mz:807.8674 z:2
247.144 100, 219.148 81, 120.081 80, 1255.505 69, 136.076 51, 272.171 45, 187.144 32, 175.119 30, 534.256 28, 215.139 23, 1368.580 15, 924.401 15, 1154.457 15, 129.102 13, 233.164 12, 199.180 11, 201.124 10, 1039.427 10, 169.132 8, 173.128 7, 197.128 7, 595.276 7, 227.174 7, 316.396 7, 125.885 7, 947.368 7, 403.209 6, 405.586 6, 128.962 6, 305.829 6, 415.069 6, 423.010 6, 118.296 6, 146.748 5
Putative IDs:
  VFITDDFQDMMPR, probability 0.99
Modified residues: none | Molecular formula: C71H107N17O22S2 | Calculated monoisotopic mass: 1613.7218 Da | Error: -1.0 ppm | Share of listed intensity explained: 75% | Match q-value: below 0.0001 | Order not shown by the fragments: V1-F2, F7-D9
Peak annotations:
120.081 immonium F
175.119 y1
187.144 int. IT-CO
197.128 int. IT-H2O
215.139 int. IT
219.148 a2
247.144 b2
272.171 y2
403.209 y3
534.256 y4
924.401 y7
1039.427 y8
1154.457 y9
1255.505 y10
1368.580 y11

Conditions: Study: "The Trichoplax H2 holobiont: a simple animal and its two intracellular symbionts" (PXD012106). Derived from Trichoplax sp. H2. Recorded for this sample: material: whole animals. Proteolytic enzyme: trypsin. Instrument: Q Exactive; fragmentation: HCD.